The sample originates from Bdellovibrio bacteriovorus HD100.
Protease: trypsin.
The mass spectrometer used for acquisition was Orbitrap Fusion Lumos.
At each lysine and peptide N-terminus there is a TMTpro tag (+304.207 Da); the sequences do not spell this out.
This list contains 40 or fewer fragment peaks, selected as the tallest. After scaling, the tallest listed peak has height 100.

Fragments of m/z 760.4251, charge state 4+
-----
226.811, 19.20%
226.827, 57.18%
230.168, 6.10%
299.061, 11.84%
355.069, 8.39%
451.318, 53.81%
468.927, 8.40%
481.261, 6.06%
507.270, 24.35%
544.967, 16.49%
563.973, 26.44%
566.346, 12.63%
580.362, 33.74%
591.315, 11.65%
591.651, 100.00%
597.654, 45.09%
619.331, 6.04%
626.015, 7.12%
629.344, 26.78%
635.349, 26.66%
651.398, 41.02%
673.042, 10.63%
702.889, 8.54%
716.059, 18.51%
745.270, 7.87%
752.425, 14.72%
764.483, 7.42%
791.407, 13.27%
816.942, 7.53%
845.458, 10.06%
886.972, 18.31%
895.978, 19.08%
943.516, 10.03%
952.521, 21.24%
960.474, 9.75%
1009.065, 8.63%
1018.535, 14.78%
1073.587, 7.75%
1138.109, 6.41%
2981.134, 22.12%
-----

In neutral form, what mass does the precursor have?
It is 3037.671 Da, since (m/z − 1.00728) × 4 gives that value.

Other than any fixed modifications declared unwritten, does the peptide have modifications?
No, none.

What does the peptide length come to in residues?
It contains 19 residues.

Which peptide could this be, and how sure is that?
AQDKHSEDLGTLLEELAEK
How sure: 99%

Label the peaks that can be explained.
451.318 is y(1), 468.927 is b(7) 3+, 507.270 is b(8) 3+, 544.967 is b(9) 3+, 563.973 is b(10) 3+, 580.362 is y(2), 597.654 is b(11) 3+, 619.331 is b(3), 635.349 is b(12) 3+, 651.398 is y(3), 673.042 is b(13) 3+, 702.889 is b(7) 2+, 716.059 is b(14) 3+, 764.483 is y(4), 816.942 is b(9) 2+, 845.458 is b(10) 2+, 886.972 is b(11)-H2O 2+, 895.978 is b(11) 2+, 943.516 is b(12)-H2O 2+, 952.521 is b(12) 2+, 1009.065 is b(13) 2+, 1073.587 is b(14) 2+, 1138.109 is b(15) 2+

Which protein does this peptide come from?
Glutamate-ammonia-ligase adenylyltransferase (glnE, Q6MRB3), residues 448 to 466.